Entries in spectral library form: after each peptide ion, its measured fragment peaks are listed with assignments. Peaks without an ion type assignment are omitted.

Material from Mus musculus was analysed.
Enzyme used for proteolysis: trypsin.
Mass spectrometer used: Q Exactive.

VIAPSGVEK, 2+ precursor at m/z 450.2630
70.065   18 (P immonium)
72.081   16 (V immonium)
84.081   15 (K-NH3 immonium)
86.096   54 (L/I immonium)
129.102   37 (y1-H2O)
147.113   7 (y1)
185.165   79 (a2)
213.160   34 (b2)
258.144   7 (y2-H2O)
276.155   10 (y2)
308.668   27 (y6^2)
341.182   13 (PSGV internal)
432.246   21 (y4)
470.224   20 (PSGVE internal)
519.278   27 (y5)
616.329   100 (y6)
687.364   77 (y7)
Confidence: very high, 99%

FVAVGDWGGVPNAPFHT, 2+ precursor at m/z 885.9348
219.149   9 (a2)
247.144   12 (b2)
257.125   5 (y2)
283.140   3 (PNA internal)
318.182   15 (b3)
343.162   2 (AVGD internal)
382.189   4 (PFH internal)
483.234   7 (y4-H2O)
501.246   25 (y4)
572.287   11 (y5)
686.325   2 (y6)
765.368   11 (y7-H2O)
783.379   100 (y7)
939.464   11 (y9)
996.489   37 (y10)
1182.571   26 (y11)
1297.595   7 (y12)
1354.616   36 (y13)
Confidence: very high, 99%

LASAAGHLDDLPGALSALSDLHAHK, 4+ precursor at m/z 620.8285
492.267   9 (y4)
539.783   7 (y10^2)
605.353   14 (y5)
608.315   7 (b7)
720.380   13 (y6)
789.399   7 (y7-H2O)
807.412   58 (y7)
920.497   50 (y8)
951.455   71 (b10)
991.534   46 (y9)
1046.522   10 (b11-H2O)
1060.554   16 (y10-H2O)
1064.539   25 (b11)
1078.565   100 (y10)
1191.645   27 (y11)
1218.612   8 (b13)
1289.644   7 (b14)
1319.709   17 (y13)
1416.761   14 (y14)
Confidence: very high, 99%

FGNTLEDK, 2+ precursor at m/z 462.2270
84.045   6 (E-H2O immonium)
84.081   11 (K-NH3 immonium)
86.097   19 (L/I immonium)
120.081   100 (F immonium)
129.102   28 (y1-H2O)
130.086   6 (y1-NH3)
147.113   10 (y1)
177.102   18 (a2)
205.097   15 (b2)
215.139   9 (TL internal)
216.098   6 (NT internal)
262.139   34 (y2)
273.119   14 (GNT internal)
373.171   52 (y3-H2O)
391.183   26 (y3)
504.269   41 (y4)
605.312   30 (y5)
776.372   18 (y7)
Confidence: very high, 99%

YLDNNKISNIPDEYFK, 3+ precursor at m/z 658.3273
136.076   8 (Y immonium)
249.160   10 (a2)
294.182   4 (y2)
342.130   9 (PDE internal)
399.687   3 (y6^2)
457.247   5 (y3)
505.193   11 (PDEY internal)
568.276   7 (y4-H2O)
586.290   13 (y4)
620.268   3 (b5)
652.264   7 (PDEYF internal)
701.316   10 (y5)
780.364   4 (y6-H2O)
798.368   100 (y6)
843.440   5 (b7-H2O)
861.451   8 (b7)
911.455   9 (y7)
931.461   4 (b8-NH3)
948.487   5 (b8)
1025.493   10 (y8)
1044.511   6 (b9-H2O)
1062.523   21 (b9)
1112.529   45 (y9)
1225.613   25 (y10)
Confidence: very high, 99%